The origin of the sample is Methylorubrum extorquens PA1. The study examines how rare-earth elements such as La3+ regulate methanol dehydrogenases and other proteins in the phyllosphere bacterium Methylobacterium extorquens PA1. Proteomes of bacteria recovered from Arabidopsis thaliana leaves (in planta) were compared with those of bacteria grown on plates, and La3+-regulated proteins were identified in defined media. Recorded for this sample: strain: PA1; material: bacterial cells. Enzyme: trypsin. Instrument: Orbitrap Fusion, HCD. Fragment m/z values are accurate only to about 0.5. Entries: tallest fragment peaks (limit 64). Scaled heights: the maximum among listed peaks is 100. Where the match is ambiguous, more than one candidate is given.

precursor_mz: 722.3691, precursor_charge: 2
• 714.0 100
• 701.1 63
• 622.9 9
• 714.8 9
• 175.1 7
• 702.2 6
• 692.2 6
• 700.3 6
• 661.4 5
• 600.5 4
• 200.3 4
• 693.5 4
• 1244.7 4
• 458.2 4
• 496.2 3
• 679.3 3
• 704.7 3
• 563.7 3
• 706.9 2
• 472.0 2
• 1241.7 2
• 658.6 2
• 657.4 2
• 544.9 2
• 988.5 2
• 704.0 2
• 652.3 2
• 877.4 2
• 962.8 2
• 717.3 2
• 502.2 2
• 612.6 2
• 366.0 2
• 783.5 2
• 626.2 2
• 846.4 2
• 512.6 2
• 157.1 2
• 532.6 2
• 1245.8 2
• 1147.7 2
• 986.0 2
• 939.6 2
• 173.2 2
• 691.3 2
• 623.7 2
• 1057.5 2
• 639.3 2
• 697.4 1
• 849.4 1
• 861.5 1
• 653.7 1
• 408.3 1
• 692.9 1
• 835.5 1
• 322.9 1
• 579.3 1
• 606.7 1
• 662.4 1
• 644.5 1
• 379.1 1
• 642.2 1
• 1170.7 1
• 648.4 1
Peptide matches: {"[+43.0058]-RPGQTAETGQTVR": "80%"}
Observed mass: 1442.724 Da
Identified fragments:
| m/z | ion |
|---|---|
| 622.9 | y12^2 |
| 175.1 | y1 |
| 661.4 | y6 |
| 200.3 | b1 |
| 1244.7 | y12 |
| 1241.7 | a12 |
| 1245.8 | y12 13C |
| 662.4 | y6 13C |